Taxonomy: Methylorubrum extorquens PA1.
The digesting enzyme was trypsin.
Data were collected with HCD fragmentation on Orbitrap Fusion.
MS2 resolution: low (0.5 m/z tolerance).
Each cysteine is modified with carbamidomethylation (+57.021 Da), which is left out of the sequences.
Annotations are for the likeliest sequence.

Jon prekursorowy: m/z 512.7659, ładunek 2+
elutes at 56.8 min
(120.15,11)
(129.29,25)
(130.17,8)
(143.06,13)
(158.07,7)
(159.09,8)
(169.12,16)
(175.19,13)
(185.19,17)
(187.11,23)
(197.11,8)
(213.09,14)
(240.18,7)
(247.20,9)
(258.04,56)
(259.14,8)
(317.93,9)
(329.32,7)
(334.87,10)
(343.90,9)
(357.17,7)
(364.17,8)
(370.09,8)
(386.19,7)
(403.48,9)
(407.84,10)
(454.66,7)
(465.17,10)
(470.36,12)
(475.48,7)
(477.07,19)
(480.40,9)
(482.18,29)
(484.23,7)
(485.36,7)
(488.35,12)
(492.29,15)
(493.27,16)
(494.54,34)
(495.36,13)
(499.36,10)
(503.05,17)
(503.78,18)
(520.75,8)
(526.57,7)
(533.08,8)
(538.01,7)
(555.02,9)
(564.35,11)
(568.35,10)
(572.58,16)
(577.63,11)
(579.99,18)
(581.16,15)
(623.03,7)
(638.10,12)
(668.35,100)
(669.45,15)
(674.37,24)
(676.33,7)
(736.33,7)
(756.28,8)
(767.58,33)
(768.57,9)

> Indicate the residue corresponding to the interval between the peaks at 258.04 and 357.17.
The separation is 99.13, consistent with valine (V) at residue mass 99.07.

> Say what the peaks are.
668.35: y5, 258.04: b3, 767.58: y6, 482.18: y3, 503.78: prec-18(2+), 669.45: y5 isotope, 175.19: y1, 120.15: imm F, 334.87: y5(2+) or y2, 465.17: y3-17, 768.57: y6 isotope, 240.18: b3-18, 329.32: a4, 158.07: y1-17, 357.17: b4

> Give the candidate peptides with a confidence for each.
SGLVSVFCR, secure

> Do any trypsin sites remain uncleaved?
None were missed.